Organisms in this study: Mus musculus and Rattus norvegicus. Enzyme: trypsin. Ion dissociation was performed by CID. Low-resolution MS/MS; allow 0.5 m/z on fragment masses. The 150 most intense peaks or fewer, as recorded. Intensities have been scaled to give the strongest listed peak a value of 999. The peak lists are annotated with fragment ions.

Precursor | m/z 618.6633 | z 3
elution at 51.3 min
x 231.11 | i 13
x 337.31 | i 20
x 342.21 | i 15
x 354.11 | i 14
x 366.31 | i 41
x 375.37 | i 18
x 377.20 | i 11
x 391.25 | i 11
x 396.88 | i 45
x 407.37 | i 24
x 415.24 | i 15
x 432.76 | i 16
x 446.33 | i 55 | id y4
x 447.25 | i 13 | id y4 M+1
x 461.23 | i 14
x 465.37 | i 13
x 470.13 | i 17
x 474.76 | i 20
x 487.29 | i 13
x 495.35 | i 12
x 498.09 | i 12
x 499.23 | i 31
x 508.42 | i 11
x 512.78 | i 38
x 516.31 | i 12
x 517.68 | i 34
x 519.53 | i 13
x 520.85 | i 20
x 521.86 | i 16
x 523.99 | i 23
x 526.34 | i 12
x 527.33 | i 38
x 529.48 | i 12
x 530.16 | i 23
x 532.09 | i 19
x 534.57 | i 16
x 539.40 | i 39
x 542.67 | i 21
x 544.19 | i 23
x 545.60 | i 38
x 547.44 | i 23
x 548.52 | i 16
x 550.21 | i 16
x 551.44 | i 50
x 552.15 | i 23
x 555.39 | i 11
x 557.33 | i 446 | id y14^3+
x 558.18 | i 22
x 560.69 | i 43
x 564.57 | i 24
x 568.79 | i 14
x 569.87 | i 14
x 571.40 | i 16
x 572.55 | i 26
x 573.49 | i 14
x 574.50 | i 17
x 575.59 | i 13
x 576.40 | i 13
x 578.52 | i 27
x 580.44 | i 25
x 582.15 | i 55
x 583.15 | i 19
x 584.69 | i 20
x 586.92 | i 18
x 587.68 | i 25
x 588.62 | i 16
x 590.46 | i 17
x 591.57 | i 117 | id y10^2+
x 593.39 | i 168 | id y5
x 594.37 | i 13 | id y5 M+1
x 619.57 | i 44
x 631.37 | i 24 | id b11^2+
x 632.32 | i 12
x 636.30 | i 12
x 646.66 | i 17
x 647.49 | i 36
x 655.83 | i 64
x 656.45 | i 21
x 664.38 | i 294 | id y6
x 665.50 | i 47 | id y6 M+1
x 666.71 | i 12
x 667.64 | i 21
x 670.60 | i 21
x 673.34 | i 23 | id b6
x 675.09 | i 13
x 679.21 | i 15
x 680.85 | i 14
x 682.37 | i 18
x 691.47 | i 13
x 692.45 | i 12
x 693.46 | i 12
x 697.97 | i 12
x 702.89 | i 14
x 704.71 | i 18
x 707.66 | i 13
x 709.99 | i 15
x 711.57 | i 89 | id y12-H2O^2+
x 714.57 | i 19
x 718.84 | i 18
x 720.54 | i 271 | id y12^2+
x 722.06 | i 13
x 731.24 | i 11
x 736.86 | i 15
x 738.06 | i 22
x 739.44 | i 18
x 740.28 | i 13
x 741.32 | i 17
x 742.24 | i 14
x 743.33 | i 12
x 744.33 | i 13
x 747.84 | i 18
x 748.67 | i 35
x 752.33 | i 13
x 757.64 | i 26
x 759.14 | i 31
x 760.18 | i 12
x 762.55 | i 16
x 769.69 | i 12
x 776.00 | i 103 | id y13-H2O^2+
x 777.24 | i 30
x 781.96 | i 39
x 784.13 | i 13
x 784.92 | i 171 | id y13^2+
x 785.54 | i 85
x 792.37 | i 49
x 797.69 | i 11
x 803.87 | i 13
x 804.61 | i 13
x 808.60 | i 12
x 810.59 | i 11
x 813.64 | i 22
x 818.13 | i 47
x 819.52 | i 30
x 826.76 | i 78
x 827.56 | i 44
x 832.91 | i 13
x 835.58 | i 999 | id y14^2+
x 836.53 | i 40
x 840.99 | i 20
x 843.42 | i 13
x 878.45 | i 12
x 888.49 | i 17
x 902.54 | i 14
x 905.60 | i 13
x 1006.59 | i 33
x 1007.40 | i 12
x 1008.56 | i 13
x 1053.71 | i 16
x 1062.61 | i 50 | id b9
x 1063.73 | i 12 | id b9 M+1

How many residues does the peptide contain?
16 amino acid residues.

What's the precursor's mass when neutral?
(m/z − 1.00728) × 3 = 1852.968 Da.

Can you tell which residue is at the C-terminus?
Residue: arginine (R).

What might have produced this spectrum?
AITEEEKNFKAFASLR (99%)